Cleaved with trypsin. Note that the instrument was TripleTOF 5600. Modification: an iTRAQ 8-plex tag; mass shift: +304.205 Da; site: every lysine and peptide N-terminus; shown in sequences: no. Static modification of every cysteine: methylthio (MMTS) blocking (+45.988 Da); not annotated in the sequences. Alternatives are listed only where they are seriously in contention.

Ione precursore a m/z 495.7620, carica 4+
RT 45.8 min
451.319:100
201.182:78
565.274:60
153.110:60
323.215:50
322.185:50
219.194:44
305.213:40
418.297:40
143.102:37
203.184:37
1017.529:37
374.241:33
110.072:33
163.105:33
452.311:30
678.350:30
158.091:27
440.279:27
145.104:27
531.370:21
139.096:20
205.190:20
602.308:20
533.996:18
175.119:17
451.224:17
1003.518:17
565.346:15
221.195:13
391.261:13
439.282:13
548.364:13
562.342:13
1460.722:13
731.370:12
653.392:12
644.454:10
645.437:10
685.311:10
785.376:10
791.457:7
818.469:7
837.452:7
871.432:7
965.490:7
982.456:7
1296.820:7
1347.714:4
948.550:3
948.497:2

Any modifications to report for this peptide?
Nope.

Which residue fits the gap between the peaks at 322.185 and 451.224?
The gap amounts to 129.039; the matching residue is glutamate (E) at residue mass 129.043.

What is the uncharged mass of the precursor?
By the relation M = (m/z − 1.00728) × 4, M is 1979.019 Da.

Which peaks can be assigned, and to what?
175.119 is y1; 322.185 is y2; 451.224 is y3; 565.274 is y4; 678.350 is y5; 1460.722 is y11; 1017.529 is b6; 602.308 is b7^2; 158.091 is y1-NH3; 305.213 is intact tag

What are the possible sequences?
  SQPERDWVLNEFR (0.99)

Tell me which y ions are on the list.
y1, y2, y3, y4, y5 and y11.